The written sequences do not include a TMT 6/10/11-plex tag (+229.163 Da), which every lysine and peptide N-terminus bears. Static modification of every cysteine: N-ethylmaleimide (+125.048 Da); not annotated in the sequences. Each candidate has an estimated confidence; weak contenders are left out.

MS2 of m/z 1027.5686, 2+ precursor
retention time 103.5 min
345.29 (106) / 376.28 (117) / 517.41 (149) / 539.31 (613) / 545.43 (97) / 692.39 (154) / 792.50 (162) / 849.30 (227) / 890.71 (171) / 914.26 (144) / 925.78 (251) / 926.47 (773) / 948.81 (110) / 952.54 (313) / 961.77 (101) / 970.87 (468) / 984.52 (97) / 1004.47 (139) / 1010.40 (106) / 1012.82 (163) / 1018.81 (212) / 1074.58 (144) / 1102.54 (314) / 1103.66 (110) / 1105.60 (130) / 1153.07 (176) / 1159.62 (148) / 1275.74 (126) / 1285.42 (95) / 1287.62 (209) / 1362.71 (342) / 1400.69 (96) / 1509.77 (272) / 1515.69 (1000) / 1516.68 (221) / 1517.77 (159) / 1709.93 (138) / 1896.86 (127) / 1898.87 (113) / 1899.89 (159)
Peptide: DSIFSN[Ammonia-loss]LIGQLDYK
ID confidence: 0.70
Lower-ranked matches: something unlisted, 0.30
Precursor neutral mass: 2053.123 Da
Annotation: 376.28 is y1; 539.31 is y2; 952.54 is y6; 1275.74 is y9; 1362.71 is y10; 1509.77 is y11; 1709.93 is y13; 345.29 is b1; 545.43 is b3; 692.39 is b4; 1102.54 is b8; 1159.62 is b9; 1287.62 is b10; 1400.69 is b11; 1515.69 is b12; 517.41 is a3; 1074.58 is a8; 1018.81 is parent-H2O²⁺; 1103.66 is b8+i; 1516.68 is b12+i

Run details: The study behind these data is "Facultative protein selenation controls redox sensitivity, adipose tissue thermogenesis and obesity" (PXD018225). Sampled organism(s): Mus musculus. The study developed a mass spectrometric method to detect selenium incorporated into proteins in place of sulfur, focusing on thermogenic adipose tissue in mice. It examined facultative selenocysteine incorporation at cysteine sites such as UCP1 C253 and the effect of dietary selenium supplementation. Proteolytic enzyme: trypsin. Data were collected with CID fragmentation on LTQ Orbitrap Velos. MS2 resolution: low (0.5 m/z tolerance).